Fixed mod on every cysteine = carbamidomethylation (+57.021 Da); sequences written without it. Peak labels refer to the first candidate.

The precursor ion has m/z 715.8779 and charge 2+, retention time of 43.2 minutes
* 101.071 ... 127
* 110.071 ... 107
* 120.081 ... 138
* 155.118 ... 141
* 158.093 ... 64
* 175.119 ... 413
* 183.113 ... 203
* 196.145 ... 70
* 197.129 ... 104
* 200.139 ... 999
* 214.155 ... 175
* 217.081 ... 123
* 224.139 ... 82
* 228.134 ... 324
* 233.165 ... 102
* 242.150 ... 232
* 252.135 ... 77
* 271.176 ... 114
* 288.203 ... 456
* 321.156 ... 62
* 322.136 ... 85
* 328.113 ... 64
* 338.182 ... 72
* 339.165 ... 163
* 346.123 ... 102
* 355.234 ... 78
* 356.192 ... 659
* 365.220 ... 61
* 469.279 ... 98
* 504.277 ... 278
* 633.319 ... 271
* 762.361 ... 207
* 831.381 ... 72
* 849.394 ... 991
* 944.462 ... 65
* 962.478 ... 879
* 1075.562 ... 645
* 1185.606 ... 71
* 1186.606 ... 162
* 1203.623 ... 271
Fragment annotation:
y1: 175.119
y2: 288.203
y4: 504.277
y5: 633.319
y6: 762.361
y7: 849.394
y8: 962.478
y9: 1075.562
y10: 1203.623
b2: 228.134
b3: 356.192
b4: 469.279
y1-NH3: 158.093
y2-NH3: 271.176
y7-H2O: 831.381
y8-H2O: 944.462
y10-H2O: 1185.606
b3-H2O: 338.182
b3-NH3: 339.165
a2: 200.139
LQ-CO internal: 214.155
SE internal: 217.081
LQ internal: 242.150
SEE-H2O internal: 328.113
SEE internal: 346.123
LQL internal: 355.234
Imm-Q: 101.071
Putative IDs:
- NLQLLSEESELR: 99%
Modified residues: none
Chemical formula: C60H103N17O23
Theoretical neutral mass: 1429.7413 Da
Error: -0.0 ppm
Bonds covered: 9 of 11
Neutral mass: 1429.741 Da

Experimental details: Conditions of this sample: run type: standard. Peptides were fragmented with HCD. Source: synthetic peptides.